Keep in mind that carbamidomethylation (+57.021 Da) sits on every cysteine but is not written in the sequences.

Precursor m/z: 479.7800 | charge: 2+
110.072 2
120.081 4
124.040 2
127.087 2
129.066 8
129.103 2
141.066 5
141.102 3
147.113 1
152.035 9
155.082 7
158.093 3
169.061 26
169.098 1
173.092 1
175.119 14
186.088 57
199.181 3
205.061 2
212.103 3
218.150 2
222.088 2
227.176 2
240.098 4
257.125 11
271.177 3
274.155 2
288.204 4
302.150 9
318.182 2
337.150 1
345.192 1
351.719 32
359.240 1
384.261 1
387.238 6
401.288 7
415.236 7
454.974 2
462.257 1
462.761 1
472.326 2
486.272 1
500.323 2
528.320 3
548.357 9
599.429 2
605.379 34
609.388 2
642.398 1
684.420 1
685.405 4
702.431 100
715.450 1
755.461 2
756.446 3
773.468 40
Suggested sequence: GQAPGFLLR [99%]
Formula: C44H71N13O11
Mass error: +6.1 ppm
Protein match: Chromodomain-helicase-DNA-binding protein 1-like (CHD1L, Q86WJ1)
Species: Homo sapiens
Precursor neutral mass: 957.545 Da
Order taken from the database: G1-Q2
Peak labels:
120.081	immonium F
127.087	internal PG-CO
141.102	internal AP-CO
155.082	internal PG
158.093	a2
169.061	b2-NH3
169.098	internal AP
175.119	y1
186.088	b2
199.181	internal LL-CO
227.176	internal LL
240.098	b3-NH3
257.125	b3
271.177	y2-NH3
288.204	y2
302.150	internal PGF
318.182	internal GFL
337.150	b4-NH3
351.719	y6²⁺
384.261	y3-NH3
387.238	y7²⁺
401.288	y3
415.236	internal PGFL
528.320	internal PGFLL
548.357	y4
605.379	y5
685.405	y6-NH3
702.431	y6
756.446	y7-NH3
773.468	y7

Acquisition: This sample is of Homo sapiens origin. Dissociation method: HCD.